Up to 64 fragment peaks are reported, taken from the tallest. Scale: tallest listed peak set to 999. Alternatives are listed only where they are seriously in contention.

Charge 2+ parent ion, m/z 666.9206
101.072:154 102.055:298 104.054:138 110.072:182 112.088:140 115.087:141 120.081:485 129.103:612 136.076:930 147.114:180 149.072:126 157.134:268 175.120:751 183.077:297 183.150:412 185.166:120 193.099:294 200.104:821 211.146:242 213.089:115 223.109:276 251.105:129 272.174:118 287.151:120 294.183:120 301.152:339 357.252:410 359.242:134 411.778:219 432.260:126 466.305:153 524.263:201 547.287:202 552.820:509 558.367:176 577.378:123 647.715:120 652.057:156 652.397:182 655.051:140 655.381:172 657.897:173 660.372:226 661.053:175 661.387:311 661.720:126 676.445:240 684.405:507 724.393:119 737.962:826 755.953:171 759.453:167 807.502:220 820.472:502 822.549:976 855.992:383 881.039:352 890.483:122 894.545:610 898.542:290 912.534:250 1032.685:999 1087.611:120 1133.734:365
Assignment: AQTPLPVIGVPIK (75%)
Ion assignments: {"immonium Q": 101.072, "y1-H2O": 129.103, "y1": 147.114, "b2-NH3": 183.077, "b2": 200.104, "b3": 301.152, "y3": 357.252, "y8 2+": 411.778, "internal-PVIGV": 466.305, "y11-H2O 2+": 558.367, "internal-PLPVIG": 577.378, "y8": 822.549, "y10": 1032.685, "y11": 1133.734}

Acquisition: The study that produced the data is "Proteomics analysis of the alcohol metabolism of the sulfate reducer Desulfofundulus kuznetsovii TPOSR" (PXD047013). The sample was taken from Desulfofundulus sp. TPOSR. The sample: strain: TPOSR (DSM 110707); genome: GCF_011393055.1; material: cells; treatment: lactate (20 mM) as electron donor; time: mid-exponential phase. Digestion of the proteins employed trypsin. Recorded with HCD fragmentation (instrument: Orbitrap Exploris 480).